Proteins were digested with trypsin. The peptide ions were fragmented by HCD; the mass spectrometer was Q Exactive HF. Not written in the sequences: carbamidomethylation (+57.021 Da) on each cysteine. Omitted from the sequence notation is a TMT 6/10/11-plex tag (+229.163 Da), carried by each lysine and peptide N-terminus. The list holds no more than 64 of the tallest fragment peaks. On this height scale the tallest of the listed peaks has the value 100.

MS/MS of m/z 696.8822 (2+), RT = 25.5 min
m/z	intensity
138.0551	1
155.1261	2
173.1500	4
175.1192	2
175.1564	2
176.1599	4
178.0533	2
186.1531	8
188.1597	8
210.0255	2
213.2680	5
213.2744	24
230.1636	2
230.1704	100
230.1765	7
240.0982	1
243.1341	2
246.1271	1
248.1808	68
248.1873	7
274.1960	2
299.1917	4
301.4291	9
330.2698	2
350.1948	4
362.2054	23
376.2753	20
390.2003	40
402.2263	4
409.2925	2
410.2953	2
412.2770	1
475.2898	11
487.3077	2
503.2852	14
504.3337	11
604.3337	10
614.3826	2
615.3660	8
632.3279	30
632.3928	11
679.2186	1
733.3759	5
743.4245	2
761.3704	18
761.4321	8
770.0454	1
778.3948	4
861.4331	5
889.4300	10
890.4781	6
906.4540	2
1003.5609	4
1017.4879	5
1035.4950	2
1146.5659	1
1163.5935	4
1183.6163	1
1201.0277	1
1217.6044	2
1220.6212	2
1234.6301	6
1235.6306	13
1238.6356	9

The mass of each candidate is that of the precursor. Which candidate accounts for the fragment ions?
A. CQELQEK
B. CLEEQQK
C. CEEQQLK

Candidate B. Per candidate, the matched b and y ions number 4 for A, 12 for B and 4 for C.

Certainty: firm
What each peak is: 376.28 y1, 504.33 y2, 632.39 y3, 761.43 y4, 890.48 y5, 1003.56 y6, 390.20 b1, 503.29 b2, 632.33 b3, 761.37 b4, 889.43 b5, 1017.49 b6, 487.31 y2-NH3, 614.38 y3-H2O, 615.37 y3-NH3, 743.42 y4-H2O, 362.21 a1, 475.29 a2, 604.33 a3, 733.38 a4, 861.43 a5, 243.13 LE internal, 230.17 tag ion